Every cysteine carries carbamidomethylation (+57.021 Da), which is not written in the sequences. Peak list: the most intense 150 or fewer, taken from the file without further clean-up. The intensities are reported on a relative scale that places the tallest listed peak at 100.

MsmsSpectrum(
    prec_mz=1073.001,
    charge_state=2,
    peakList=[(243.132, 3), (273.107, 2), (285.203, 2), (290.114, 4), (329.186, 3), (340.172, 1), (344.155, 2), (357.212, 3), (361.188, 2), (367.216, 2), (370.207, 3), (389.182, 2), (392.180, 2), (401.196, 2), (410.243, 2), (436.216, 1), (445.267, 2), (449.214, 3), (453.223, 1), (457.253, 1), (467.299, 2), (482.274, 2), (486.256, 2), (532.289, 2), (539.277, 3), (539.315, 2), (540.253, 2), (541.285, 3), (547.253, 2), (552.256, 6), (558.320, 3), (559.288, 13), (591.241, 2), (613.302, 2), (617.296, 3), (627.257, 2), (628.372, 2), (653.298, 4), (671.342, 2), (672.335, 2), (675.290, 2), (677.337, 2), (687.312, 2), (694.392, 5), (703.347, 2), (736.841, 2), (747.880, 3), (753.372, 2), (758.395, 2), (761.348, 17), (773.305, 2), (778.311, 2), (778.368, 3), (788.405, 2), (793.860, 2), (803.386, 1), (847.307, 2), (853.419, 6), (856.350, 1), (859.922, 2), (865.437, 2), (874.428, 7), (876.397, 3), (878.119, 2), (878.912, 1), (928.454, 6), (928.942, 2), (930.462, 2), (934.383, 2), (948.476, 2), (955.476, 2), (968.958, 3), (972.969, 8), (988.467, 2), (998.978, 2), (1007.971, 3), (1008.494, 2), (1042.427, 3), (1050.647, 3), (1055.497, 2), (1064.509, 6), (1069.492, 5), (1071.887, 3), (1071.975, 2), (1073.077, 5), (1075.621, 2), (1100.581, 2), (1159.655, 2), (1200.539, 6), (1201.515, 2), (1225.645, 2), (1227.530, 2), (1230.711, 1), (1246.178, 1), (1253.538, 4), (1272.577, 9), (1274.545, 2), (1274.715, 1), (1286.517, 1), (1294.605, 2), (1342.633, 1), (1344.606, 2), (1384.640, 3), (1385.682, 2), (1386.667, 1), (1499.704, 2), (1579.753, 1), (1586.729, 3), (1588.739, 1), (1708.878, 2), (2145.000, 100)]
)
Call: MASVGLSDIAMDTTVTHATSH (very high, 99%)
Mods: none
Formula: C88H145N25O33S2
Monoisotopic mass: 2143.9878 Da
Backbone bonds with an ion: 12 of 20
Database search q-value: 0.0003
Protein's organism: Homo sapiens
Measured neutral mass: 2143.987 Da
Peptide ends: one end was not made by the enzyme
Explained peaks: 290.114: b3, 344.155: y3, 357.212: internal SVGL, 361.188: a4, 389.182: b4, 541.285: b6-H2O, 552.256: y5, 559.288: b6, 653.298: y6, 761.348: b8, 793.860: y15++, 853.419: y8, 874.428: b9, 878.912: y17++, 928.454: y18++, 1064.509: prec-NH3++, 1069.492: y10, 1200.539: y11, 1253.538: y12-H2O, 1384.640: y13, 1499.704: y14, 1586.729: y15, 2145.000: prec

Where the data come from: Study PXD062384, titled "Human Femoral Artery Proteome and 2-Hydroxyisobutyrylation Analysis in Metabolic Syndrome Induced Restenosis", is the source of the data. Sample: Homo sapiens. The protease here was trypsin. The experiment used timsTOF Pro as its mass spectrometer. These are deconvoluted peaks, so an ion of higher charge, the precursor included, can appear at its 1+ m/z.